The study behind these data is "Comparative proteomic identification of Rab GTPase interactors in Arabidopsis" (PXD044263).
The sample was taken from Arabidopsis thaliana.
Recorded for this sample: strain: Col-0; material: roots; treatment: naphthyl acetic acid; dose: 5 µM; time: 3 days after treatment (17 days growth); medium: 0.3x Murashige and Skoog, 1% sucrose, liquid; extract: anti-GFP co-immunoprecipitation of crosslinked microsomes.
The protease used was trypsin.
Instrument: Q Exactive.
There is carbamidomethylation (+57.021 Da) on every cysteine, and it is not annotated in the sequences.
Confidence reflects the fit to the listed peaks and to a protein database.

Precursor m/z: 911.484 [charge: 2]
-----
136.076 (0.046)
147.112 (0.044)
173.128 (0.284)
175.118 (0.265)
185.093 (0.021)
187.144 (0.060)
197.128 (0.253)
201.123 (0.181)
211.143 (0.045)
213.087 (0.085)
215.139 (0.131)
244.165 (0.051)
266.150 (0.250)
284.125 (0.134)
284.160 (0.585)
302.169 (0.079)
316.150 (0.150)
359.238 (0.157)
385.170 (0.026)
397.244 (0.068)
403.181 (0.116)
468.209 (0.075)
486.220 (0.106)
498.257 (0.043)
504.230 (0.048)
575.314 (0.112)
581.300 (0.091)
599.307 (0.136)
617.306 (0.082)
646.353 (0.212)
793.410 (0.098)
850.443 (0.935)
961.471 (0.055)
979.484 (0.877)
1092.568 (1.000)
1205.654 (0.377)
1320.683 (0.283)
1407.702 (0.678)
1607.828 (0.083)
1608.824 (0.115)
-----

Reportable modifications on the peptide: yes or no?
No modifications to list.

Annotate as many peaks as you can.
y1 +R (175.118), y3 +AL (359.238), y5 +SE (575.314), y6 +A (646.353), y7 +F (793.410), y8 +G (850.443), y9 +E (979.484), y10 +I (1092.568), y11 +I (1205.654), y12 +D (1320.683), y13 +S (1407.702), y15 +SI (1607.828), b2 +IT (215.139), b3 +S (302.169), b6 +ISD (617.306), y9-H2O (961.471), b2-H2O (197.128), b3-H2O (284.160), b4-H2O (397.244), b6-H2O (599.307), a2 (187.144), int SI-CO (173.128), int SI (201.123), int ISD (316.150), int SISD (403.181), y15 13C (1608.824)

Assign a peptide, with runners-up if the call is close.
* ITSISDIIEGFASEALR - 99%

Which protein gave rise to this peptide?
Calcium-transporting ATPase 4, plasma membrane-type (ACA4, O22218), residues 603 to 619 (not unique: other genes encoding it, 4).

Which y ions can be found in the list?
y1, y3, y5, y6, y7, y8, y9, y10, y11, y12, y13 and y15.

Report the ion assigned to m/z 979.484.
mz=979.484; ion=y9; description=the last 9 residues (EGFASEALR), charge 1+